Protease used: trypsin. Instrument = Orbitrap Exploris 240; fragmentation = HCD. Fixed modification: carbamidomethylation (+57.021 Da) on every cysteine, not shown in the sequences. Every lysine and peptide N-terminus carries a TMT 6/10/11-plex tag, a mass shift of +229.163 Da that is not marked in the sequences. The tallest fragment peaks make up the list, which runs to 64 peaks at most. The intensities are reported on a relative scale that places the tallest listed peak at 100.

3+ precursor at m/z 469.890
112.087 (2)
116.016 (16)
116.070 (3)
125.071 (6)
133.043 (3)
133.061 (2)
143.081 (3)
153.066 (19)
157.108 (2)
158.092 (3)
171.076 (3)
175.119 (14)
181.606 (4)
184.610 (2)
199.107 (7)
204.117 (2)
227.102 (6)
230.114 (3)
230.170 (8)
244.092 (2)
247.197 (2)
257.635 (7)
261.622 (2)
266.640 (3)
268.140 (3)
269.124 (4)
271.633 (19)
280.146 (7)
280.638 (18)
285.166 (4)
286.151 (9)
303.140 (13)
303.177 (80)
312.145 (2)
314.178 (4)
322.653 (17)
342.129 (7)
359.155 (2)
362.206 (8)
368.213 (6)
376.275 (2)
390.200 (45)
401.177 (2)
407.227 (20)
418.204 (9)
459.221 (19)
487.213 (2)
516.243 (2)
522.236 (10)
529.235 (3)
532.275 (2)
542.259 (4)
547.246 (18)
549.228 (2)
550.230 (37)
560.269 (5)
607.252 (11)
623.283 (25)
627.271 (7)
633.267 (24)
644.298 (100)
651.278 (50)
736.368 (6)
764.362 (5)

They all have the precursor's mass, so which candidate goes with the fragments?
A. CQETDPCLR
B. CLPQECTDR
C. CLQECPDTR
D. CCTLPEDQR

Option D: CCTLPEDQR.

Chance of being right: 0.99
Peak identities:
112.087	imm R-NH3
133.043	imm C(cam)
157.108	y1-H2O
158.092	y1-NH3
175.119	y1
199.107	int(PE-CO)
227.102	int(PE)
230.170	whole tag
244.092	int(DQ)
285.166	y2-H2O
286.151	y2-NH3
303.177	y2
322.653	y5(2+)
342.129	int(PED)
362.206	a1
390.200	b1
401.177	y3-NH3
418.204	y3
522.236	a2
529.235	y4-H2O
547.246	y4
550.230	b2
623.283	a3
627.271	y5-NH3
633.267	b3-H2O
644.298	y5
651.278	b3
736.368	a4
764.362	b4